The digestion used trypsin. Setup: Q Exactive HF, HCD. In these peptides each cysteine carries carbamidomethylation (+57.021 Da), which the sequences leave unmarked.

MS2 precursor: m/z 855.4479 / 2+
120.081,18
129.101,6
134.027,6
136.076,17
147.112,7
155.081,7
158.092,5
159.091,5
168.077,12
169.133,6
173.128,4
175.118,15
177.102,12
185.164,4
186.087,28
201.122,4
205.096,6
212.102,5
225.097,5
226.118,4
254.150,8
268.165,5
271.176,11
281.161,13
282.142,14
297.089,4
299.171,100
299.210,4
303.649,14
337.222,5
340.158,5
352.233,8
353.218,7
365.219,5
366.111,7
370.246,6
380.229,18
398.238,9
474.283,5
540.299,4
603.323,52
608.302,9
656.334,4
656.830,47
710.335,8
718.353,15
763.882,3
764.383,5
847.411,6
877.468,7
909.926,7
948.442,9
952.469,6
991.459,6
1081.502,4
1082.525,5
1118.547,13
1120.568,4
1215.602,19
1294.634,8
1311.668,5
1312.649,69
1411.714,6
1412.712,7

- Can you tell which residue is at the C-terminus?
  R (arginine).

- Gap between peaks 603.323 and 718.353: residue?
  Here the gap is 115.030, a match for asparagine (N) with deamidation with its residue mass of 115.027.

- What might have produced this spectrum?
  QGIVPPGLTEN(deam)ELWR
Match probability: 0.99

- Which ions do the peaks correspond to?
  y1+ 175.118, y3+ 474.283, y4+ 603.323, y5+ 718.353, y7+ 948.442, y9+ 1118.547, y10+ 1215.602, y10++ 608.302, y11+ 1312.649, y11++ 656.830, y12+ 1411.714, b2+ 186.087, b3+ 299.171, b4+ 398.238, y11-H2O+ 1294.634, b2-H2O+ 168.077, b3-H2O+ 281.161, b3-NH3+ 282.142, b4-H2O+ 380.229, a2+ 158.092, a3+ 271.176, a4+ 370.246, internal PG 155.081, internal PGL 268.165, internal PPGL 365.219, imm(W) 159.091, y12+ 13C 1412.712

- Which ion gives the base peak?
  m/z 299.171 is assigned as b3+, that is, the first 3 residues (QGI), charge 1+.

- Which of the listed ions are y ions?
  y1, y3, y4, y5, y7, y9, y10, y11 and y12.